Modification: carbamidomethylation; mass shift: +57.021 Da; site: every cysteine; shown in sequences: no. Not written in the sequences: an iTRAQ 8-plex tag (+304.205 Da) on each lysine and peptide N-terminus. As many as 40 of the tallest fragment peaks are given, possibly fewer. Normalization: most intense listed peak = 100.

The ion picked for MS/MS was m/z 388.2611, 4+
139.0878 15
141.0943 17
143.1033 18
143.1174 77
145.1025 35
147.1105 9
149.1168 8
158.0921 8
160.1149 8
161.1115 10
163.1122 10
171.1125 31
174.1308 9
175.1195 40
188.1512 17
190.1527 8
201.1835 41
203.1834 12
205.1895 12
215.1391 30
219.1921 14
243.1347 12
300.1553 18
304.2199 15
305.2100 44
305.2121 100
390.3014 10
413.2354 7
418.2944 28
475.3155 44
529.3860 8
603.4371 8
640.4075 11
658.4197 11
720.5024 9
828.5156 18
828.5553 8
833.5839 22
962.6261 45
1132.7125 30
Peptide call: IGIEIIKR [confident, 99%]
Theoretical neutral mass: 1549.0177 Da; Precursor error: -1.5 ppm; Explained intensity: 38%; Bonds covered: 6 of 7; Protein: 60 kDa heat shock protein, mitochondrial (A0ABI7YC12); Location: 453-460; Measured neutral mass: 1549.015 Da; Order taken from the database: I6-K7
Fragment annotation: tag ion = 305.2121 | y5+ = 962.6261 | b2+ = 475.3155 | y1+ = 175.1195 | b1+ = 418.2944 | y4+ = 833.5839 | int. GIE = 300.1553 | a1+ = 390.3014 | y3+ = 720.5024 | y1-NH3+ = 158.0921 | int. GIEI = 413.2354

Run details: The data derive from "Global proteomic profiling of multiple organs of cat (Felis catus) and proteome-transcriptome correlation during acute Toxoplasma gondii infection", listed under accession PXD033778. The biological source of the sample is Felis catus. Conditions of this sample: time: 7 days post-infection. Peptides were produced with trypsin as the protease. Instrument of acquisition: TripleTOF 5600.